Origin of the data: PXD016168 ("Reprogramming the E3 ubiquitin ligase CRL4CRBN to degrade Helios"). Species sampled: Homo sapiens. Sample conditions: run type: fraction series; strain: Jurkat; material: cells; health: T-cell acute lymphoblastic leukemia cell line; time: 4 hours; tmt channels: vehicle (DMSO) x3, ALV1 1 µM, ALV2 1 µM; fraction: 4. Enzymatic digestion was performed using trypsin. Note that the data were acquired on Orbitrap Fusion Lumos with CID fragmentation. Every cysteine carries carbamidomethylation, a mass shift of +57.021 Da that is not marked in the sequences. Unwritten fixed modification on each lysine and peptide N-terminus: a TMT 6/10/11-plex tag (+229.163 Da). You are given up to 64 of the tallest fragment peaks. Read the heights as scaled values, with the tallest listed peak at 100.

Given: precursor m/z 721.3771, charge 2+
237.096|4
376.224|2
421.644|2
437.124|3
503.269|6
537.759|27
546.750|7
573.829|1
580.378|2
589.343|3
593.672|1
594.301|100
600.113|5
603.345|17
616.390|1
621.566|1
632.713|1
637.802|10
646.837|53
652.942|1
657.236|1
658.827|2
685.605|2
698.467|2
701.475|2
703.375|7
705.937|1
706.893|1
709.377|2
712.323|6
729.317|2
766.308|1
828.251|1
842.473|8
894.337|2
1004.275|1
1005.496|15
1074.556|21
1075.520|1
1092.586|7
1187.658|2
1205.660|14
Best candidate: QIEELYSISM
P(correct): 90%
Not ruled out: none found
PTMs: only the fixed ones
Elemental formula: C61[13C]4H105N12[15N]O21S
Precursor error: +1.6 ppm
Intensity explained: 16%
Bond coverage: 3 of 9
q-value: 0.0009
Species: Homo sapiens
Measured neutral mass: 1440.740 Da
Order taken from the database: Q1-L5, Y6-S7, S9-M10
Annotation: 237.096 y2 | 842.473 b5 | 1074.556 b7-H2O | 1075.520 b7-NH3 | 1092.586 b7 | 1187.658 b8-H2O | 1205.660 b8